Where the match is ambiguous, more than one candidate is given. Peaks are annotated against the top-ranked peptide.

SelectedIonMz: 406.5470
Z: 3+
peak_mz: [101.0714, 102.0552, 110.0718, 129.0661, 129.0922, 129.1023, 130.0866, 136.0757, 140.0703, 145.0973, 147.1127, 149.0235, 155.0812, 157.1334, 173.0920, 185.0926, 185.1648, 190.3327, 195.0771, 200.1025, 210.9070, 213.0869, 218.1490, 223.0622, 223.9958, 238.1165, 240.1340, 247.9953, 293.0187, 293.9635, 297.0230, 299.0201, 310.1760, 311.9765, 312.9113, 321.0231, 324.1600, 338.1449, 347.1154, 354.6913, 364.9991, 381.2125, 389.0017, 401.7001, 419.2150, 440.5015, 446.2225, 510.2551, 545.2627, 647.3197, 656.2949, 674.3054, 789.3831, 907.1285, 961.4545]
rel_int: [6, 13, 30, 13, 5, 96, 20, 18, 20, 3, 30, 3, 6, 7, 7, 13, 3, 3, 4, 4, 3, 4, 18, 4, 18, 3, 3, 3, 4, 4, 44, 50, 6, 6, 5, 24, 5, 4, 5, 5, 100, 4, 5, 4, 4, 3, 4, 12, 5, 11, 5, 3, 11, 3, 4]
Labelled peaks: 147.11 is y1, 310.18 is y2, 381.21 is y3, 510.26 is y4, 647.32 is y5, 324.16 is y5++, 789.38 is y7, 545.26 is y11++, 354.69 is b8++, 419.22 is b9++, 129.10 is y1-H2O, 130.09 is y1-NH3, 240.13 is b3-NH3, 446.22 is b10-NH3++, 200.10 is internal GAA, 338.14 is internal AHE, 102.06 is immonium E, 110.07 is immonium H, 136.08 is immonium Y
Suggested sequence: KGAATAAHEAYK (near certain, 99%)
Mods: none; Chemical formula: C53H84N16O17; Monoisotopic mass: 1216.6200 Da; Mass error: -0.7 ppm; Intensity explained: 41%; Bonds covered: 7 of 11; Source protein: 14-3-3 domain-containing protein (BJF96_g7438, A0A2J8BWQ1); Position in protein: 143-154; Organism: Verticillium dahliae

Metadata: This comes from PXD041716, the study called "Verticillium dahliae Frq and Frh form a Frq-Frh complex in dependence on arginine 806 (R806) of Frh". The sample is from Verticillium dahliae JR2. Experimental condition: strain: JR2; material: mycelium; medium: simulated xylem medium; time: 2 days; extract: GFP pull-down eluate. Protease for the digest: trypsin. Analysis was carried out on Q Exactive HF. These are deconvoluted peaks, so an ion of higher charge, the precursor included, can appear at its 1+ m/z.